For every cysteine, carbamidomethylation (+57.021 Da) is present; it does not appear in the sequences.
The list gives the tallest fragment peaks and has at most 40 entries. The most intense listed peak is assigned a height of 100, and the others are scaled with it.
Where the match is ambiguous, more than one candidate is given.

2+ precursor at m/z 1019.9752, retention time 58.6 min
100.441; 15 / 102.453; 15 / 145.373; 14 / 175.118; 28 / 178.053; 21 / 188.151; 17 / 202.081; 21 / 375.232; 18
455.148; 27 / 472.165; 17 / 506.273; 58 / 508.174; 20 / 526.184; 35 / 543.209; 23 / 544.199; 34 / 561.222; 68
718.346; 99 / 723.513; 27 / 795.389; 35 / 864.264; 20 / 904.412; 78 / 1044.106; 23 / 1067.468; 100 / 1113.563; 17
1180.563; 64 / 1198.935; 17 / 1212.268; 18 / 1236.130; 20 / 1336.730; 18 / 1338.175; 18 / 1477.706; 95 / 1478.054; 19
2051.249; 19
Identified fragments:
175.118,y(1)
202.081,b(3)
375.232,y(3)
472.165,b(6)-H2O
506.273,y(4)
543.209,b(7)-H2O
544.199,b(7)-NH3
561.222,b(7)
718.346,y(6)
904.412,y(8)
1067.468,y(9)
1180.563,y(10)
1477.706,y(13)
Plausible peptides:
  SGGSSNAPSLLYGEPDMTVR picked at isotope +1, probability 0.90
Modified residues: none
Molecular formula: C85H136N24O32S
Calculated monoisotopic mass: 2036.9473 Da
Intensity explained: 63%
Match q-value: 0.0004
Protein match: Ribonuclease E (SCO2599, Q9L1H8)
Protein positions: 757-776
Neutral mass: 2037.936 Da (M+1 peak)
Order taken from the database: S1-G3, S4-A7, P8-L10, G13-E14, P15-D16, T18-V19

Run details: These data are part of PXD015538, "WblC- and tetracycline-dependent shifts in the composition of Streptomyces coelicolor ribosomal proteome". The sample analysed here came from Streptomyces coelicolor A3(2). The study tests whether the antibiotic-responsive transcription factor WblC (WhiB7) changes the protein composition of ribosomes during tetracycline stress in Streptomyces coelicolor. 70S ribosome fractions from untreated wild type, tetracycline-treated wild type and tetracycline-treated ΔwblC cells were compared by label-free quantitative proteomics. Recorded for this sample: strain: A3(2); material: 70S ribosome fraction; genotype: wild type; treatment: untreated. Cleavage enzyme: trypsin. The instrument in this experiment was Q Exactive; ions were fragmented by HCD.